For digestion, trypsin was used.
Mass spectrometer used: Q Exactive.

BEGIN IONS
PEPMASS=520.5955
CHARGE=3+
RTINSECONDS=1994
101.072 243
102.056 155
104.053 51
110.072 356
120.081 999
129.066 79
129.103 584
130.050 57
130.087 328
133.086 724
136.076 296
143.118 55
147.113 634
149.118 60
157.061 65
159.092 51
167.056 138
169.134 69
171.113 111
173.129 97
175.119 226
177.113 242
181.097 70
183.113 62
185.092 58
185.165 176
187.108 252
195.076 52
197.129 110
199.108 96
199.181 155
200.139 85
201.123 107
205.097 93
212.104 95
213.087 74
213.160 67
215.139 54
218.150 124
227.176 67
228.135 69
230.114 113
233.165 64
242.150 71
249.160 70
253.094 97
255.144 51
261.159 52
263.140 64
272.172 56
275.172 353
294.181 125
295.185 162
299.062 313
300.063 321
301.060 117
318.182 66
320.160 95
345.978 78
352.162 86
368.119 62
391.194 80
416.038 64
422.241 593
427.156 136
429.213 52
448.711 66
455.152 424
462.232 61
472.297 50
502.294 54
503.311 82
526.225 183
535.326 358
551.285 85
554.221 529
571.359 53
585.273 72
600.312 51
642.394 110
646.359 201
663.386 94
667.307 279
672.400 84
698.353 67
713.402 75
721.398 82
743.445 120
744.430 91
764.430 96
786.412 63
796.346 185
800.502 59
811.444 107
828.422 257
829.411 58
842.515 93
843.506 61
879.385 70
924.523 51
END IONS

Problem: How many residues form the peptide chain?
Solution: Residue count: 14.

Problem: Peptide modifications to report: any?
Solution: Modifications to report: none.

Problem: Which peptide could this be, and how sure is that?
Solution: SDDHVIETQIFGAK
ID confidence: high, 99%

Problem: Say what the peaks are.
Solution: {"immonium F": 120.081, "y1": 147.113, "y4": 422.241, "y1-18": 129.103, "b5": 554.221, "b4": 455.152, "y5": 535.326, "immonium H": 110.072, "y3": 275.172, "y1-17": 130.087, "b6": 667.307, "immonium Q": 101.072, "y6-17": 646.359, "b7": 796.346, "a5": 526.225, "immonium E": 102.056, "a4": 427.156, "y2": 218.150, "y2-17": 201.123, "y7": 764.430, "y6": 663.386, "int. DHV": 352.162, "y2-18": 200.139, "b8-18": 879.385, "int. IFG": 318.182, "int. DDH": 368.119}

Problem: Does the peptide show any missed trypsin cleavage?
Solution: None were missed.

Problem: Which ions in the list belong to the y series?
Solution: y1, y2, y3, y4, y5, y6 and y7.

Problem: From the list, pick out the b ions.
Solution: b4, b5, b6 and b7.

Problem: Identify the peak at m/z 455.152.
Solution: m/z 455.152 = b4; the first 4 residues (SDDH), charge 1+.